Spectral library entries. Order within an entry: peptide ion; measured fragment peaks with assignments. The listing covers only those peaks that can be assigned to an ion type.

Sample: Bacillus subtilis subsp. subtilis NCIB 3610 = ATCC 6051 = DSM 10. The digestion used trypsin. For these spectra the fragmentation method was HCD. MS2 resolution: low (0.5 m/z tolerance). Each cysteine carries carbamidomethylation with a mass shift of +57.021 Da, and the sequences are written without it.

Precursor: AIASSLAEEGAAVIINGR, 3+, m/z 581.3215
228.08 51 a3
232.18 67 y2
256.13 73 b3
286.79 89 y5++
329.09 71 y3-NH3
346.11 262 y3
412.18 71 b5-H2O
430.12 71 b5
436.85 64 b9++
459.23 844 y4
460.24 102 y4 isotope
465.32 60 b10++
500.99 139 b11++
525.14 69 b6-H2O
543.25 62 b6
572.28 999 y5
573.26 211 y5 isotope
614.29 56 b7
671.27 424 y6
672.30 151 y6 isotope
742.38 258 y7
743.46 147 y7 isotope
813.34 58 y8
870.40 193 y9
871.38 67 y9 isotope
929.49 112 b10
999.48 86 y10
1000.43 136 b11
1001.53 54 b11 isotope
1071.46 77 b12
1128.49 85 y11
Confidence in the match: 0.99

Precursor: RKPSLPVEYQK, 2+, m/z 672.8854
257.19 340 a2
258.14 467 y2-NH3
275.08 320 y2
389.89 175 b7++
438.06 310 y3
454.34 173 b8++
535.81 196 b9++
554.31 263 a5
567.25 222 y4
582.44 519 b5
664.06 645 precursor-H2O++
750.40 258 a7
763.35 186 y6
778.44 250 b7
907.40 999 b8
908.41 266 b8 isotope
1042.50 255 y9-H2O or a9
1070.35 162 b9
Confidence in the match: 0.99